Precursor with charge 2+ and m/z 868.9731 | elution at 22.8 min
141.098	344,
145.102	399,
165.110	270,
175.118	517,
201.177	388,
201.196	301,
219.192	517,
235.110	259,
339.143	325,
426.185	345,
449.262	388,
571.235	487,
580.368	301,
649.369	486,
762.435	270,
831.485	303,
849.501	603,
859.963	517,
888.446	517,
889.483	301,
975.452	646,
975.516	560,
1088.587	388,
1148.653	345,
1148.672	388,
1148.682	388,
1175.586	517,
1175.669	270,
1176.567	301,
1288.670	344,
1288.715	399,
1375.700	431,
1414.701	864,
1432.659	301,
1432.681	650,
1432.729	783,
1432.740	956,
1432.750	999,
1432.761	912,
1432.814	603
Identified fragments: 175.118 y1, 449.262 b2, 649.369 b4, 831.485 b6-H2O, 849.501 b6, 859.963 precursor-H2O++, 888.446 y8, 1175.586 y11, 1288.670 y12, 1375.700 y13
Call: (itraq8)-GSLSLSPVSNTSQR - probable
Modifications: an iTRAQ 8-plex tag on the N-terminus; Calculated mass: 1735.9371 Da; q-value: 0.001; Source protein: Sterol carrier protein 2 (SCP2, A0ABI7ZBT2); Protein positions: 141-154; Precursor neutral mass: 1735.932 Da; Stretches of unproven order: L5-S6, P7-Q13

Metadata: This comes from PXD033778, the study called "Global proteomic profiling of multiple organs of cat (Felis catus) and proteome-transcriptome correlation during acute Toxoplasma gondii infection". Species sampled: Felis catus. The sample: time: 7 days post-infection. Digest: trypsin. For these measurements the instrument was TripleTOF 5600.